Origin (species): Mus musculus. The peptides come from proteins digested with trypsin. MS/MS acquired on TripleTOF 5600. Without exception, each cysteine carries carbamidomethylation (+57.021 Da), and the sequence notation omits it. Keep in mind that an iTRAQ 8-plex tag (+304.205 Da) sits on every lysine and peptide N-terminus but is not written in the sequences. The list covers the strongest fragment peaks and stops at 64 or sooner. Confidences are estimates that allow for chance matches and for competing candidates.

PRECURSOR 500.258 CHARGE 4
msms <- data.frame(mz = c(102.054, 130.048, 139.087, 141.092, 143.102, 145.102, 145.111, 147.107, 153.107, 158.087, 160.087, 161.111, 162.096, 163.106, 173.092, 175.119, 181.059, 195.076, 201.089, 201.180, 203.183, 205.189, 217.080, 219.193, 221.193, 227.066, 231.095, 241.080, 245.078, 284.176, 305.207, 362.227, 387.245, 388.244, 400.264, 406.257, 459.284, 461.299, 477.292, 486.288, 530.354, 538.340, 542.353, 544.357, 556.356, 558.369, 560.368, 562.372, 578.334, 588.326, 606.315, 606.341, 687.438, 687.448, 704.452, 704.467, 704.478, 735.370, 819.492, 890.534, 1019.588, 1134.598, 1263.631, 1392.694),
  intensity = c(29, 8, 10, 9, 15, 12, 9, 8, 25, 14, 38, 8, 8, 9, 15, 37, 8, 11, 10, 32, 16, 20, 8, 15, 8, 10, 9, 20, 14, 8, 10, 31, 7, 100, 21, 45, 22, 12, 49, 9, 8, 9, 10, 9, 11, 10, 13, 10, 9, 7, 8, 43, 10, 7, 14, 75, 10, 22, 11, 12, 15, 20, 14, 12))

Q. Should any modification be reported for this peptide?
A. No modifications to list.

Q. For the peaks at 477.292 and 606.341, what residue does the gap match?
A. Spacing 129.049 -> glutamate (E), residue mass 129.043.

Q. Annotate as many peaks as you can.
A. y1 at 175.119, y3 at 704.467, y4 at 819.492, y5 at 890.534, y6 at 1019.588, y7 at 1134.598, y8 at 1263.631, y9 at 1392.694, b1 at 406.257, b2 at 477.292, b3 at 606.341, b4 at 735.370, y3-NH3 at 687.448, b2-H2O at 459.284, b3-H2O at 588.326, a3 at 578.334, imm(E) at 102.054

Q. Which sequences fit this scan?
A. TAEEEDEADPKR
Confidence: 99%

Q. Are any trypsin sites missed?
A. Missed after K11; count 1.